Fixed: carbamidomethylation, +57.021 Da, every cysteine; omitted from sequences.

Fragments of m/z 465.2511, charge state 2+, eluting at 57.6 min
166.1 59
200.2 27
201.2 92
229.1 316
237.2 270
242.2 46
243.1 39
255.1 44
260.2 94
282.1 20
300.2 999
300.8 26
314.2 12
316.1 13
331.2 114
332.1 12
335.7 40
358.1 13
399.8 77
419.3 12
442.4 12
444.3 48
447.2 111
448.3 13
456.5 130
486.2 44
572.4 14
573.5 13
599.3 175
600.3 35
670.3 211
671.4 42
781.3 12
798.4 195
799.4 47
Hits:
* VEEQLAQL - 99%
Modifications: none | Molecular formula: C40H68N10O15 | Matched intensity: 46% | Residues the ladder does not order: V1-E2, E3-Q4
Ions assigned: [(201.2, "a2"), (229.1, "b2"), (242.2, "y2-H2O"), (260.2, "y2"), (331.2, "y3"), (444.3, "y4"), (456.5, "parent-H2O(2+)"), (486.2, "b4"), (599.3, "b5"), (600.3, "b5 M+1"), (670.3, "b6"), (671.4, "b6 M+1"), (798.4, "b7"), (799.4, "b7 M+1")]

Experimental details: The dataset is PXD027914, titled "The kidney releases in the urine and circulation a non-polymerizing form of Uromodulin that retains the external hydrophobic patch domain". Derived from Homo sapiens. Digest: chymotrypsin. Precursors were fragmented using CID. The fragment scans are low resolution (about ±0.5 m/z).